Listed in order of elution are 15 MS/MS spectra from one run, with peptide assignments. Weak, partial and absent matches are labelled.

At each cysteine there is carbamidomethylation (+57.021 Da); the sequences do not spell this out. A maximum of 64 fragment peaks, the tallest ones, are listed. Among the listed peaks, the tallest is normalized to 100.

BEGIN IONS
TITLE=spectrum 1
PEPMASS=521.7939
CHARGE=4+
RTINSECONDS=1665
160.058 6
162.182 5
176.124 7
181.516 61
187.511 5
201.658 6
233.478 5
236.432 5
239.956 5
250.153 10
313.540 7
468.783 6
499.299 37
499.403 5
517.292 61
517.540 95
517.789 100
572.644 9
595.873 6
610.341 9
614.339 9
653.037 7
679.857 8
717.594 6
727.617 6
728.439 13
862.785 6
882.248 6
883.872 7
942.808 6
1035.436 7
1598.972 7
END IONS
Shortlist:
#1 QKILDKMEEAGLTKPVQR 60%
Fragment assignments:
y4: 499.299
y4^2: 250.153
y6: 728.439
y11^2: 614.339
y12^2: 679.857
precursor-18^4: 517.292
precursor-17^4: 517.540
precursor-17^4 M+1: 517.789

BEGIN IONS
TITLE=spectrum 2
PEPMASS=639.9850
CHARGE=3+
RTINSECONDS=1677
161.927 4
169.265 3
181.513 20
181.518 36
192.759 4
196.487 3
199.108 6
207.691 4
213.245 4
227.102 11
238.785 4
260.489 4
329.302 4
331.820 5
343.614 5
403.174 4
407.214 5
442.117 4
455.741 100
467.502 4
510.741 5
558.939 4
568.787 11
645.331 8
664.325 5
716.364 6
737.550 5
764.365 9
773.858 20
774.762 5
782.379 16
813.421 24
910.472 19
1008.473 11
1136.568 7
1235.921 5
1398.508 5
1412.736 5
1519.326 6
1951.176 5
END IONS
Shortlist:
#1 SAGAGAGPGGVPEPPASAGPASR 60%
Fragment assignments:
y7: 645.331
y8: 716.364
y9: 813.421
y9^2: 407.214
y10: 910.472
y10^2: 455.741
y12: 1136.568
y12^2: 568.787
b11: 782.379
b13: 1008.473
b11-18: 764.365
int(PE-28): 199.108
int(PE): 227.102

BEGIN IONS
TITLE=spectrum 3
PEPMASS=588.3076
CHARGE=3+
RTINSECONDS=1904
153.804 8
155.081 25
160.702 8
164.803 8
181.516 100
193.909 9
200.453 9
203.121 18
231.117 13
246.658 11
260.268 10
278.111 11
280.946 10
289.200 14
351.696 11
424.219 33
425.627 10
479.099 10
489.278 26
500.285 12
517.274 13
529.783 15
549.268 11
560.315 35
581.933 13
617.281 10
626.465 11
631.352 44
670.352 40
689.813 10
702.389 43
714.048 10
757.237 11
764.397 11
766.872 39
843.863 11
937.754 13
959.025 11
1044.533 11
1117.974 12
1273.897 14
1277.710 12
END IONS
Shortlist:
#1 GPPATPPSPSTAAAANSLR 90%
Fragment assignments:
y4: 489.278
y5: 560.315
y6: 631.352
y7: 702.389
y7^2: 351.696
y11^2: 529.783
y14^2: 670.352
b2: 155.081
b5: 424.219

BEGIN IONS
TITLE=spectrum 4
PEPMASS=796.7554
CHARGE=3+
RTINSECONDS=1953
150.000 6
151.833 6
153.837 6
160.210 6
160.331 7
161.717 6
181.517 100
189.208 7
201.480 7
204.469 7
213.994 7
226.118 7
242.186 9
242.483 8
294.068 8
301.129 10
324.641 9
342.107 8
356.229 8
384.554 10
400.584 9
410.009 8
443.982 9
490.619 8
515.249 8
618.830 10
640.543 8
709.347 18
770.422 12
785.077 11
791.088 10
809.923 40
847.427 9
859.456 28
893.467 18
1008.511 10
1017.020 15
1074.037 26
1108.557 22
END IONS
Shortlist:
#1 LKNWEVPAVDKSQAISTSTGTR 90%
Fragment assignments:
y7: 709.347
y9: 893.467
y11: 1108.557
y12^2: 618.830
y16^2: 809.923
y17^2: 859.456
y19^2: 1017.020
y20^2: 1074.037
b2: 242.186
b3: 356.229
b6: 770.422
y19-17^2: 1008.511
int(NW): 301.129

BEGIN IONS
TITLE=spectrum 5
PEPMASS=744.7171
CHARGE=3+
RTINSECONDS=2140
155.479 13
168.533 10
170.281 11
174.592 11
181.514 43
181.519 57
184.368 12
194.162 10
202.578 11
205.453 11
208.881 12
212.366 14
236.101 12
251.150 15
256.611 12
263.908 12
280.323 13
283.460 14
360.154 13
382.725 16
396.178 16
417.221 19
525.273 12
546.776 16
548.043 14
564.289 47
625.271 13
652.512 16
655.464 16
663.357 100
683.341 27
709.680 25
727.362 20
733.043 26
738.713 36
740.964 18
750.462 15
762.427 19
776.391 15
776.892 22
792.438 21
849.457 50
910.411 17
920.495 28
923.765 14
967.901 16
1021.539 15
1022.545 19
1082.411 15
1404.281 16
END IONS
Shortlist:
#1 LHTAGVNVSSSGTTASVVFQNR 90%
Fragment assignments:
y3: 417.221
y4: 564.289
y5: 663.357
y6: 762.427
y7: 849.457
y8: 920.495
y9: 1021.539
b2: 251.150
b8: 792.438
b12-18^2: 546.776
b15-18^2: 683.341
b17-18^2: 776.391
b17-17^2: 776.892
precursor-18^3: 738.713
y9 M+1: 1022.545

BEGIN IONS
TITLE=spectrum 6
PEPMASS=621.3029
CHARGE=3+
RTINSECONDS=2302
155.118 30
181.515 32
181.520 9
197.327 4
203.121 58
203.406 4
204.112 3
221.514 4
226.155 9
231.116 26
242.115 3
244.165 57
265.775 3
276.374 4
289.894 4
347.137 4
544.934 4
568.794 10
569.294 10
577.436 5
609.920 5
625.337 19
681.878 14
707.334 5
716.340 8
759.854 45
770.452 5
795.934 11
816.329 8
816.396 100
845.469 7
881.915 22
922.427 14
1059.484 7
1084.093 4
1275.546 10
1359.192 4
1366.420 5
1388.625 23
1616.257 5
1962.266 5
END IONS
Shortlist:
#1 VMLSCVLHGSAGQYDPK 99%
Fragment assignments:
y2: 244.165
y6: 707.334
y9: 922.427
y10: 1059.484
y13^2: 716.340
y14^2: 759.854
y15^2: 816.396
y16^2: 881.915
b2: 231.116
y2-18: 226.155
a2: 203.121
int(SCV): 347.137

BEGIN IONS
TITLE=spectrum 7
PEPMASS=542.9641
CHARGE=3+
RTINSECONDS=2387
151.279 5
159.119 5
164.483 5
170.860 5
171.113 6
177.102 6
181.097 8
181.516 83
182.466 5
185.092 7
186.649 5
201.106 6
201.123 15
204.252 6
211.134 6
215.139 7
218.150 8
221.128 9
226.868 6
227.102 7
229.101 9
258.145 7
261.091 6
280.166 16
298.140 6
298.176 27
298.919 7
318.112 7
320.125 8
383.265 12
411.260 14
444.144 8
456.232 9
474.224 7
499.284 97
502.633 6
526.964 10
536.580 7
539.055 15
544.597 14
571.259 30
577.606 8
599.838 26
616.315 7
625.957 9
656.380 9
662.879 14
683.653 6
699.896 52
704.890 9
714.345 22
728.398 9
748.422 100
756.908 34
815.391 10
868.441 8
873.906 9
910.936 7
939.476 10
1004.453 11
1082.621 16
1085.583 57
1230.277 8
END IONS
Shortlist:
#1 MPSLLPAEKEAEIAK 90%
Fragment assignments:
y2: 218.150
y10: 1085.583
y11^2: 599.838
y12^2: 656.380
y13^2: 699.896
y14^2: 748.422
y14^3: 499.284
b2: 229.101
y2-17: 201.123
a2: 201.106
int(PSL-18): 280.166
int(PAE): 298.140
int(PSL): 298.176
int(PSLL): 411.260

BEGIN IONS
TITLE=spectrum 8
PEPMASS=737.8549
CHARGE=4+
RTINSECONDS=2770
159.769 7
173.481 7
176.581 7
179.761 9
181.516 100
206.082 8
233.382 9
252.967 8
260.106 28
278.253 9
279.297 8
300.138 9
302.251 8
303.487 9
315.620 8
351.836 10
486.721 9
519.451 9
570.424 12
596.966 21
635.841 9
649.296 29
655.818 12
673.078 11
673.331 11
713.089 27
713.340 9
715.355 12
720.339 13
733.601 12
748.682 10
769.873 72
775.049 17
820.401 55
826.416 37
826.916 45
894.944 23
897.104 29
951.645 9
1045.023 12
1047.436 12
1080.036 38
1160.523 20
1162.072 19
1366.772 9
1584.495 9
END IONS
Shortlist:
#1 VCMVHYAGELHIVEYGRNDVLGTCR 90%
Fragment assignments:
y7: 820.401
y11^2: 655.818
y12^2: 720.339
y13^2: 769.873
y14^2: 826.416
y15^2: 894.944
y15^3: 596.966
y19^2: 1080.036
y23^3: 897.104
y23^4: 673.078
y24^4: 713.089
b2: 260.106
b9: 1047.436
b10: 1160.523
b11^2: 649.296
b19^3: 748.682
precursor-17^4: 733.601
y23^4 M+1: 673.331
y24^4 M+1: 713.340
y14^2 M+1: 826.916

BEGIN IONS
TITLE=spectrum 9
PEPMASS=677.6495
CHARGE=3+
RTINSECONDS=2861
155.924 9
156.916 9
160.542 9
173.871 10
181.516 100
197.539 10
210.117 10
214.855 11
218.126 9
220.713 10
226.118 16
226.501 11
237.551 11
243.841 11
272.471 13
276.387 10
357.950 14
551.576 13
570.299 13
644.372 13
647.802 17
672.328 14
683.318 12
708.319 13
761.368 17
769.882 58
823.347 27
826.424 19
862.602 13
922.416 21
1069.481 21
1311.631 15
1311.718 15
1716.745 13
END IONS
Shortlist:
#1 EAPPIDNPQFVDGPEYDK 90%
Fragment assignments:
y6: 708.319
y7: 823.347
y8: 922.416
y9: 1069.481
y11^2: 647.802

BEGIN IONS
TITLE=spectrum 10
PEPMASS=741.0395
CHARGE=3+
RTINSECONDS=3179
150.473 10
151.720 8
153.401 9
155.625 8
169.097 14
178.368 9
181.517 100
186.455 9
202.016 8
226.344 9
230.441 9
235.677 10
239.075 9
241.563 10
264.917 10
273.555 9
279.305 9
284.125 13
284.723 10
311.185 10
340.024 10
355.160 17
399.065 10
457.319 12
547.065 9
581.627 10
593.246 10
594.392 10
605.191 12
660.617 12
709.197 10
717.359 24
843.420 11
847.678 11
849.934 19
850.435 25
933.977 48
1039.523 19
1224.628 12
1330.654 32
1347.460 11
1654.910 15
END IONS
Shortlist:
#1 APGEPAPVTAPGHDEVFLGFGR 60%
Fragment assignments:
y9: 1039.523
y12: 1330.654
y16^2: 849.934
y18^2: 933.977
y21^3: 717.359
b2: 169.097
b4: 355.160
int(PGE): 284.125
y16^2 M+1: 850.435

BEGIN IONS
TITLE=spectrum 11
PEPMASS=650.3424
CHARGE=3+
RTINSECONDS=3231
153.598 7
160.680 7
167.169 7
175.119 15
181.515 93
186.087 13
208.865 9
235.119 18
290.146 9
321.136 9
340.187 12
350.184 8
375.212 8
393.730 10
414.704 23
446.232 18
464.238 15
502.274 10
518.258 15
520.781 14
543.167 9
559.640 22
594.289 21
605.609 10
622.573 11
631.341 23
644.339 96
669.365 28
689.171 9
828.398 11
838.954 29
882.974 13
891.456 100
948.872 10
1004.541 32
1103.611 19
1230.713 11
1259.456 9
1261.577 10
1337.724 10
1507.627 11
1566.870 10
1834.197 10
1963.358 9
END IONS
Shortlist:
#1 QGSPLEPHVLPYLVEDR 99%
Fragment assignments:
y1: 175.119
y2: 290.146
y4: 518.258
y5: 631.341
y7: 891.456
y7^2: 446.232
y8: 1004.541
y9: 1103.611
y11: 1337.724
y11^2: 669.365
y14^2: 838.954
y14^3: 559.640
b2: 186.087
b6-18: 594.289
b8-18: 828.398
b8-18^2: 414.704
b9-18^2: 464.238
b10-18^2: 520.781
precursor-18^3: 644.339
int(PH): 235.119
int(PLE): 340.187

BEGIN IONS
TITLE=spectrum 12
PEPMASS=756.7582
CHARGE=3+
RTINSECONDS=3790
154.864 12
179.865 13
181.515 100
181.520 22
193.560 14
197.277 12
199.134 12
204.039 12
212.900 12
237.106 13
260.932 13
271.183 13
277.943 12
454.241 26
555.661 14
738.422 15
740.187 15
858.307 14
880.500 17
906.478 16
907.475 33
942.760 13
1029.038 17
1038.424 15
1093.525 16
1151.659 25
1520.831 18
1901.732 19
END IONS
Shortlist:
#1 LREVTNGHPLSALGFFLIQR 60%
Fragment assignments:
y7: 880.500
y10: 1151.659
b8: 907.475
b8^2: 454.241

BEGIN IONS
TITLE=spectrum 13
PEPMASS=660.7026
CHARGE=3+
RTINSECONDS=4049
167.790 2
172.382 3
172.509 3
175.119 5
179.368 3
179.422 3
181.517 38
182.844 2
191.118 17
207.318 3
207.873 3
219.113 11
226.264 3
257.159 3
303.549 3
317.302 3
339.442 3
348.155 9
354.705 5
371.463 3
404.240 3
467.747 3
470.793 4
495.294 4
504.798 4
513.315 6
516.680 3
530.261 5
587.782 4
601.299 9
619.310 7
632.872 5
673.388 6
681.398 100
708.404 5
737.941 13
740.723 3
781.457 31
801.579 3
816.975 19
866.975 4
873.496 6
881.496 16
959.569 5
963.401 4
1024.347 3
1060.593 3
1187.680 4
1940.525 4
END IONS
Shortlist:
#1 AFEASLPPIDDVARLPLR 90%
Fragment assignments:
y1: 175.119
y11^2: 632.872
y12^2: 681.398
y13^2: 737.941
y14^2: 781.457
y15^2: 816.975
y16^2: 881.496
b2: 219.113
b3: 348.155
b6: 619.310
b6-18: 601.299
a2: 191.118

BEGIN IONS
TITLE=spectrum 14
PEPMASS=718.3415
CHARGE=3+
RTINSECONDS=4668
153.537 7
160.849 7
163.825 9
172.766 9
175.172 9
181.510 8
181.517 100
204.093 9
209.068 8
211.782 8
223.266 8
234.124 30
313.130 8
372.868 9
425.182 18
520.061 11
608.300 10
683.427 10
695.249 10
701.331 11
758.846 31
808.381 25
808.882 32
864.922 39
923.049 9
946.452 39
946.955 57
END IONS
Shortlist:
#1 NFYLVDADSFTREFMAAR 90%
Fragment assignments:
y10^2: 608.300
y12^2: 701.331
y13^2: 758.846
y14^2: 808.381
y15^2: 864.922
y16^2: 946.452
b3: 425.182
a2: 234.124
y14^2 M+1: 808.882
y16^2 M+1: 946.955

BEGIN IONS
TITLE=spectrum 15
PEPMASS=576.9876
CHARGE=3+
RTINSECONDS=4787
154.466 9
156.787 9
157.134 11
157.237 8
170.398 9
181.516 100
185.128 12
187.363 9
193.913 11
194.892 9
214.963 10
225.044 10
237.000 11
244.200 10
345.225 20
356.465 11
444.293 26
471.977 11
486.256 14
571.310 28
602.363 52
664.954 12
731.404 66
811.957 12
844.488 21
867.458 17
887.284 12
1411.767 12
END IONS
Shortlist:
#1 IAADSLVSQLESAVVAR 90%
Fragment assignments:
y3: 345.225
y4: 444.293
y6: 602.363
y7: 731.404
y8: 844.488
b2: 185.128
b6: 571.310
b9-18: 867.458
a2: 157.134

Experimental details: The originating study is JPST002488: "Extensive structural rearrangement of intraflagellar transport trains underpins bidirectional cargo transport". organism=Chlamydomonas reinhardtii. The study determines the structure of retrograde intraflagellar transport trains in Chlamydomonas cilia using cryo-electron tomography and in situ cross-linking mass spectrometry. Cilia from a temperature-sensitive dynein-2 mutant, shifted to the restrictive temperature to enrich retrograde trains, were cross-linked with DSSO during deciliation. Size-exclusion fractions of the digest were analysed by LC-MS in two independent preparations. The sample: strain: CC-4422 (dhc1b-3, mt+); genotype: dhc1b-3 temperature-sensitive dynein-2 heavy chain mutant; material: cilia; treatment: 34 °C for 10 hours, in situ DSSO cross-linking; medium: Tris-acetate-phosphate (TAP); extract: DSSO cross-linked peptides, size exclusion chromatography fraction; fraction: SEC C4. The digesting enzyme was trypsin. Instrument: Orbitrap Eclipse.